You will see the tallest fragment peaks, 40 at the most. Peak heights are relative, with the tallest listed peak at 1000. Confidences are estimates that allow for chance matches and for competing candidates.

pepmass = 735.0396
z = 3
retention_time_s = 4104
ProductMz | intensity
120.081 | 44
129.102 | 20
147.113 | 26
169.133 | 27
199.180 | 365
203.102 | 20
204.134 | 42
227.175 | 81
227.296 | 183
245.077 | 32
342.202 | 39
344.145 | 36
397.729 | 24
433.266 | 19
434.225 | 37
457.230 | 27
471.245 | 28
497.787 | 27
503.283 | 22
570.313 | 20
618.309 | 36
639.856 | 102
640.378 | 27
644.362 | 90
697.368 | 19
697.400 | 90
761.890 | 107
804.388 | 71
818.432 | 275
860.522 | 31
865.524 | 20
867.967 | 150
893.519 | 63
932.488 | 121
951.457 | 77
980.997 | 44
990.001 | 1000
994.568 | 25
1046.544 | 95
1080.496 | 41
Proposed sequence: LREQLGPVTQ(deam)EFWDNLEK - 95%
Mods: deamidation on Q10
Elemental formula: C99H151N25O32
Theoretical neutral mass: 2202.0957 Da
Cleavages seen: 11 of 17
From protein: Apolipoprotein A-I (APOA1, P02647)
Species: Homo sapiens
Order not fixed by the main ion series: L1-L5, N15-E17
Fragment annotation:
- 697.40: b6
- 951.46: y7
- 804.39: y6
- 893.52: b8
- 120.08: immonium F
- 1080.50: y8
- 618.31: y5
- 497.79: b9²⁺
- 640.38: b5
- 147.11: y1
- 994.57: b9
- 397.73: b7²⁺
- 503.28: y4
- 129.10: y1-H2O
- 865.52: a8

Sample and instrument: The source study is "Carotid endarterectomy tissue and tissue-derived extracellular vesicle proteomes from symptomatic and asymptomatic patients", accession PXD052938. Organism of origin: Homo sapiens. Digestion protease: trypsin. Acquisition details: instrument Orbitrap Exploris 480, fragmentation HCD.